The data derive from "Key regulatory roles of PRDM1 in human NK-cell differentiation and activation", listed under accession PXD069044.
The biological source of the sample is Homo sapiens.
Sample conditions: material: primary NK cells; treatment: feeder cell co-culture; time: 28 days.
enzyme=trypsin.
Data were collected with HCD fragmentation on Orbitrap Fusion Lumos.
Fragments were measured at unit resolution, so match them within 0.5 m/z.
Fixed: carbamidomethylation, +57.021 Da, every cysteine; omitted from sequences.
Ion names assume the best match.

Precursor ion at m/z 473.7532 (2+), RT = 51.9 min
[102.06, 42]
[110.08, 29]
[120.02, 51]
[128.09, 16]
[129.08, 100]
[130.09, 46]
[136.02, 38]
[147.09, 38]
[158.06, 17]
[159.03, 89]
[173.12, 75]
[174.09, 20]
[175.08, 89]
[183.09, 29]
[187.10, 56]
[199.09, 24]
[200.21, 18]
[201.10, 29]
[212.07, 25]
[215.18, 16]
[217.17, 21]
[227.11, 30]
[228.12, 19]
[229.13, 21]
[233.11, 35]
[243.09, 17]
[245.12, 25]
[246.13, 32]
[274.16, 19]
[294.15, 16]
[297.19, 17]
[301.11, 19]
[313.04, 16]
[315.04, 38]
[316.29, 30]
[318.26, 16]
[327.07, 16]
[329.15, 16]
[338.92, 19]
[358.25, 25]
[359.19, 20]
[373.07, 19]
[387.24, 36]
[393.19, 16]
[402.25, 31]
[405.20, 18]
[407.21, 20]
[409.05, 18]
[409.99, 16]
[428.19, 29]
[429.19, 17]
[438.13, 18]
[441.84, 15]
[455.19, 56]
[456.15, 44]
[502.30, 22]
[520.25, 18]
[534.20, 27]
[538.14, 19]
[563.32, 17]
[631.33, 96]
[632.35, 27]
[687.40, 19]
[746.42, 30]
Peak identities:
120.02: immonium F
158.06: y1-17
159.03: a2
175.08: y1
187.10: b2
274.16: y2
387.24: y3
534.20: y4
631.33: y5
632.35: y5 isotope
Sequence: DAEPFLVR (confidence 99%)
Modified residues: none
Chemical formula: C43H67N11O13
Calculated mass: 945.4920 Da
Precursor error: -0.1 ppm
Matched intensity: 26%
Protein: Protein THEMIS (THEMIS, Q8N1K5)
Protein positions: 522-529
Taxon: Homo sapiens
Order not fixed by the main ion series: D1-A2